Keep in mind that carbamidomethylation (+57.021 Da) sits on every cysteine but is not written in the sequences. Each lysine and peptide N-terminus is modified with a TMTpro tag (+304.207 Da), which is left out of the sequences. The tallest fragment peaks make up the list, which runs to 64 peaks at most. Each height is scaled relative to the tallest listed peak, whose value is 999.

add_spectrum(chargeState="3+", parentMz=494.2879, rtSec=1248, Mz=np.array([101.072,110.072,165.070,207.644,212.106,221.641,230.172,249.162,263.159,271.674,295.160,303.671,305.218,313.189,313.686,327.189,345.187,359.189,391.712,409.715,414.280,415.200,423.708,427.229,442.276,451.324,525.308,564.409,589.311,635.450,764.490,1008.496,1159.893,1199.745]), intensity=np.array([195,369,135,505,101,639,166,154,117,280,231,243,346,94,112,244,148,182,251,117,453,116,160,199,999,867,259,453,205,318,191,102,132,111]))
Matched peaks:
- 451.324: y1
- 564.409: y2
- 635.450: y3
- 764.490: y4
- 442.276: b1
- 221.641: b1++
- 589.311: b2
- 295.160: b2++
- 359.189: b3++
- 423.708: b4++
- 415.200: b4-NH3++
- 414.280: a1
- 101.072: Q immonium
- 110.072: H immonium
- 305.218: tag ion
Peptide call: HM(ox)QEALK (confidence 0.99)
Precursor mass error: +3.6 ppm
Bonds covered: 6 of 6
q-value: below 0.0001
Organism: Mus musculus
Observed mass: 1479.842 Da

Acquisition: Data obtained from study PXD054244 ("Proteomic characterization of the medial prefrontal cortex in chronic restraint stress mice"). This sample is of Mus musculus origin. Recorded for this sample: material: medial prefrontal cortex. Enzymatic digestion was performed using trypsin. Instrument for these spectra: Orbitrap Fusion Lumos.